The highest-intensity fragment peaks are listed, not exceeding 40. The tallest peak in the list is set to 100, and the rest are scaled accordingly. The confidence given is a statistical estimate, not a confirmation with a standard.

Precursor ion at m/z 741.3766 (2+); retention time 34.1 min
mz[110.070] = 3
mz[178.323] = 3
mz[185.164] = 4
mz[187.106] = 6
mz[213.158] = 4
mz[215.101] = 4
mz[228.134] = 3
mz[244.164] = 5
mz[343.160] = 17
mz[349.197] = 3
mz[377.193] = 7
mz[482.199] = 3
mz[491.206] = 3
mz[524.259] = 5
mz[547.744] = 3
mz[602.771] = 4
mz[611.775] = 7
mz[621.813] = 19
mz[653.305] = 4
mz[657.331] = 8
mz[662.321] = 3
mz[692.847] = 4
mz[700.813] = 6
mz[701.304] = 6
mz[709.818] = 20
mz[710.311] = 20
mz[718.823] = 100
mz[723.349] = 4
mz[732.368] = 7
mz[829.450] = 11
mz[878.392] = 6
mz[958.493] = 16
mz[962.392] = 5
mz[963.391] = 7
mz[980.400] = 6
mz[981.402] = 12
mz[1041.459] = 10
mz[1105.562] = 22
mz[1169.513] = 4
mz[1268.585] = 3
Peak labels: 829.45 [y8] | 958.49 [y9 +E] | 1105.56 [y10 +F] | 621.81 [y11^2 +H] | 657.33 [y12^2 +A] | 692.85 [y13^2 +A] | 377.19 [b4] | 524.26 [b5 +F] | 653.31 [b6 +E] | 349.20 [a4] | 732.37 [precursor-18^2] | 110.07 [imm H]
Best match: PAAHFEGGQTPLTR
Confidence: 0.99
Other possibilities: none in contention
Elemental formula: C65H100N20O20; Share of listed intensity explained: 28%; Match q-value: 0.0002; Observed mass: 1480.739 Da

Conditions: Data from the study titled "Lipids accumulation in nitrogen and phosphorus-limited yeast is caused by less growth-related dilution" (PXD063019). Species listed for the study: Yarrowia lipolytica and Rhodotorula toruloides. Sample conditions: strain: IFO0880; material: cells; method: label-free data-dependent acquisition, Orbitrap Fusion Lumos. The protein sample was treated with trypsin for digestion. Peptide fragmentation: HCD.